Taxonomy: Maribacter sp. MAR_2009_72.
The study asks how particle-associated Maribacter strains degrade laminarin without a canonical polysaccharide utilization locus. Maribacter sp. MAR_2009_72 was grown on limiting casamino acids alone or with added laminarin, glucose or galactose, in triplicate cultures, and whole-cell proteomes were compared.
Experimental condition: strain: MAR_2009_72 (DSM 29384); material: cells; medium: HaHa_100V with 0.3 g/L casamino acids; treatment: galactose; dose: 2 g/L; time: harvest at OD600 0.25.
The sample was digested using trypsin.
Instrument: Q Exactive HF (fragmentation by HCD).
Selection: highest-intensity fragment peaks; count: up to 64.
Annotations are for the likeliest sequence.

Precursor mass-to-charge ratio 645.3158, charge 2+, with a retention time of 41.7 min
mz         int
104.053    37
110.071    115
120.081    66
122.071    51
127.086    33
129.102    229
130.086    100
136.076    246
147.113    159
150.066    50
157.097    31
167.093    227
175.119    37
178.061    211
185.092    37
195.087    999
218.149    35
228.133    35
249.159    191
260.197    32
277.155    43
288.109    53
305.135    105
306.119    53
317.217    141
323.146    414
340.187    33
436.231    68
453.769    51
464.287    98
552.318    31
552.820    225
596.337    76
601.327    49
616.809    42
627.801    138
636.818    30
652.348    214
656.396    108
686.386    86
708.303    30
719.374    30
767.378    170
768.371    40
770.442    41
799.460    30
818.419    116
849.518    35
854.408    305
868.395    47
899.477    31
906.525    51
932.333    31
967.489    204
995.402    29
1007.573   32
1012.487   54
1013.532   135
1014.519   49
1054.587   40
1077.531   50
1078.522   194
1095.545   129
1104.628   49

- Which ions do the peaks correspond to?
  imm M at 104.053; imm H at 110.071; imm F at 120.081; y1-H2O at 129.102; y1-NH3 at 130.086; y1 at 147.113; a2 at 167.093; b2 at 195.087; y2 at 260.197; b3-H2O at 305.135; b3-NH3 at 306.119; y3 at 317.217; b3 at 323.146; b4 at 436.231; y4 at 464.287; y11++ at 616.809; y6 at 652.348; y7 at 767.378; y8 at 854.408; y9 at 967.489; y10-H2O at 1077.531; y10-NH3 at 1078.522; y10 at 1095.545

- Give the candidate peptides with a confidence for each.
  GHQLSN(deam)GMFGIK
ID confidence: 99%

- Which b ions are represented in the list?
  b2, b3 and b4.